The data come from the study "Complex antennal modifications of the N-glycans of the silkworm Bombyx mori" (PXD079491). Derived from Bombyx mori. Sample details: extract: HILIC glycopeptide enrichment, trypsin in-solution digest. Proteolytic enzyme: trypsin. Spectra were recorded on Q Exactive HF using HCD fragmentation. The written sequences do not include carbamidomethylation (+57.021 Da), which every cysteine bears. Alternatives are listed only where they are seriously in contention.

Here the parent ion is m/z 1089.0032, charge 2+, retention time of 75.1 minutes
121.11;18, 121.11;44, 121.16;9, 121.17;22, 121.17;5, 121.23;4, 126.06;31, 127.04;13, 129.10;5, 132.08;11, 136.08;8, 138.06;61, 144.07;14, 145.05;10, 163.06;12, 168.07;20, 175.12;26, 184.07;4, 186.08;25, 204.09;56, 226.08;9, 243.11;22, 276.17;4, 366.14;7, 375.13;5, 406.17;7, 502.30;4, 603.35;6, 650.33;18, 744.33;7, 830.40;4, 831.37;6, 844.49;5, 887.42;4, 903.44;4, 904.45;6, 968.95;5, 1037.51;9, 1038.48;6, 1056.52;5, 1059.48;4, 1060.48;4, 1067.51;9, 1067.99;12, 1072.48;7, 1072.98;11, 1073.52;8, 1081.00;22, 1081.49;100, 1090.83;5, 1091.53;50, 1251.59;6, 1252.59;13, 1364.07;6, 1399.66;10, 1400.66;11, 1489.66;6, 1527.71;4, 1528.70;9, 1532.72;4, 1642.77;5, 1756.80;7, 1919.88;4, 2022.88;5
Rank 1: NQYNNQFGQYNRPYNTR [90%]
Elemental formula: C94H133N31O30
Precursor error: +3.8 ppm
Bond coverage: 5 of 16
Protein's organism: Bombyx mori
Observed mass: 2175.992 Da
Fragment ions: y1 at 175.12 | y2 at 276.17 | y5 at 650.33 | b2 at 243.11 | b3 at 406.17 | y7-NH3 at 903.44 | y10-NH3 at 1251.59 | b2-NH3 at 226.08 | imm. Y at 136.08